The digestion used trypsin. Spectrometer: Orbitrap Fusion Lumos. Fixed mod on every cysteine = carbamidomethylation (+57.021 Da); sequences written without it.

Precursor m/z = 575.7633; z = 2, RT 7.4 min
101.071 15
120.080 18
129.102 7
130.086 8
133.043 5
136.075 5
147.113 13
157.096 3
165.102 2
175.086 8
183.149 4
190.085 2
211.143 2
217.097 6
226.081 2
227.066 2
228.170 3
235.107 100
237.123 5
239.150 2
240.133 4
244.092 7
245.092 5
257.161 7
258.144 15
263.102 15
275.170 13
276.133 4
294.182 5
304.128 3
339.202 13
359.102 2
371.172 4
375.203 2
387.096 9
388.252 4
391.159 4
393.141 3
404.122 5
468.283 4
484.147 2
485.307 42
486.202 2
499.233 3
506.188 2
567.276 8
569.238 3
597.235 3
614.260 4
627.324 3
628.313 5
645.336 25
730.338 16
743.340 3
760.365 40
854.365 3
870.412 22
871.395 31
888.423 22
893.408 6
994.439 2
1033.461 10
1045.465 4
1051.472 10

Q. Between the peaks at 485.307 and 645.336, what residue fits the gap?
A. Observed 160.029, residue mass 160.031, matched to cysteine (C) with carbamidomethylation.

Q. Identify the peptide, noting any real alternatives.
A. DFQDCPLQK, probability 0.99

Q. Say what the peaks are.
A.
| m/z | ion |
|---|---|
| 235.107 | a2 |
| 485.307 | y4 |
| 760.365 | y6 |
| 871.395 | y7-NH3 |
| 645.336 | y5 |
| 888.423 | y7 |
| 870.412 | y7-H2O |
| 120.080 | imm(F) |
| 263.102 | b2 |
| 258.144 | y2-NH3 |
| 101.071 | imm(Q) |
| 275.170 | y2 |
| 339.202 | internal PLQ |
| 147.113 | y1 |
| 130.086 | y1-NH3 |
| 129.102 | y1-H2O |
| 244.092 | internal QD |
| 257.161 | y2-H2O |
| 133.043 | imm(C(cam)) |
| 628.313 | y5-NH3 |
| 245.092 | b2-H2O |
| 404.122 | internal QDC |
| 391.159 | b3 |
| 371.172 | internal CPL |
| 388.252 | y3 |
| 276.133 | internal FQ |
| 183.149 | internal PL-CO |
| 468.283 | y4-NH3 |
| 743.340 | y6-NH3 |
| 499.233 | internal CPLQ |
| 486.202 | internal DCPL |
| 211.143 | internal PL |
| 506.188 | b4 |

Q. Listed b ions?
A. b2, b3 and b4.